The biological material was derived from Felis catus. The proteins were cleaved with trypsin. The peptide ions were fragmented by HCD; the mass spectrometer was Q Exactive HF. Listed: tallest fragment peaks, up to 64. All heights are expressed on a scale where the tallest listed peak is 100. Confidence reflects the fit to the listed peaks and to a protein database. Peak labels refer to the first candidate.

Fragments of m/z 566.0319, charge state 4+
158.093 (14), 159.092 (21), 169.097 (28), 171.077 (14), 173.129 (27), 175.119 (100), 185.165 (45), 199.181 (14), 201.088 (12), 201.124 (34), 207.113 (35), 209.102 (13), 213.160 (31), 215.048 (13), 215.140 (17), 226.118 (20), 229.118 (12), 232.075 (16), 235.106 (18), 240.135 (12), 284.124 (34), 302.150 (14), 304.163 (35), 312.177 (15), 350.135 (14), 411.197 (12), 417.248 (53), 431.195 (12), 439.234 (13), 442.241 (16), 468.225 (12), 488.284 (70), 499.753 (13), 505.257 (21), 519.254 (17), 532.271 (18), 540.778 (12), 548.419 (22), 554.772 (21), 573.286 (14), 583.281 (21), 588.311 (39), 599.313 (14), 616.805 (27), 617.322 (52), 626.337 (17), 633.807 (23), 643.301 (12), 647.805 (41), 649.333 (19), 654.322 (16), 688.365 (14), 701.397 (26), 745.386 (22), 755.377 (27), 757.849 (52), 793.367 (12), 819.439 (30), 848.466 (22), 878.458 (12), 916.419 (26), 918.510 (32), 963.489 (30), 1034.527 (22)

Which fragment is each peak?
[(175.119, "y1 +R"), (312.177, "y2 +H"), (626.337, "y5 +NTV"), (755.377, "y6 +E"), (442.241, "y7^2 +K"), (499.753, "y8^2 +D"), (573.286, "y9^2 +F"), (616.805, "y10^2 +S"), (411.197, "b4"), (468.225, "b5 +G"), (654.322, "b7 +VS"), (916.419, "b9 +FD"), (158.093, "y1-17"), (350.135, "internal SFD")]

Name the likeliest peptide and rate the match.
SSVHGVSFDISFDKENTVHR
Estimated confidence: 0.99